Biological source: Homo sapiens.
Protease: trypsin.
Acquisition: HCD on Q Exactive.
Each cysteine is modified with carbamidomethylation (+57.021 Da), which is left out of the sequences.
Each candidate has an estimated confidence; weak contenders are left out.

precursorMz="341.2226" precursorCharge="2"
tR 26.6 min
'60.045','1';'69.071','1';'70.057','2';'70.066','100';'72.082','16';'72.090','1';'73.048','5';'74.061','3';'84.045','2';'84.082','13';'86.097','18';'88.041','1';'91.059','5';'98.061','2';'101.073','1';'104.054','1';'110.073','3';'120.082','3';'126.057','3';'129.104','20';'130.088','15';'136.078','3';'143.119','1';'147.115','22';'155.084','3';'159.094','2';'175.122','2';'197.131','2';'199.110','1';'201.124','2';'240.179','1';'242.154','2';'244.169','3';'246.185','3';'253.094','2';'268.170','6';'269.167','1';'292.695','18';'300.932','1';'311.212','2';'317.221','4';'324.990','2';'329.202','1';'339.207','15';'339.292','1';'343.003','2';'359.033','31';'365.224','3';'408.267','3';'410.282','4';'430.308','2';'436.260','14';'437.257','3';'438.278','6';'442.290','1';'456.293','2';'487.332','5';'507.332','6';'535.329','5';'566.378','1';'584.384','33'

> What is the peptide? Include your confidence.
1. PPGLAVK: 0.99

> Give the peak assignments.
147.115 y1 +K
246.185 y2 +V
317.221 y3 +A
430.308 y4 +L
487.332 y5 +G
244.169 y5^2
584.384 y6 +P
292.695 y6^2
365.224 b4
436.260 b5 +A
535.329 b6 +V
129.104 y1-H2O
130.088 y1-NH3
408.267 a5
507.332 a6
155.084 internal PG
242.154 internal GLA
268.170 internal PGL
339.207 internal PGLA
438.278 internal PGLAV
70.066 immonium P
72.082 immonium V
84.082 immonium K-NH3
86.097 immonium L/I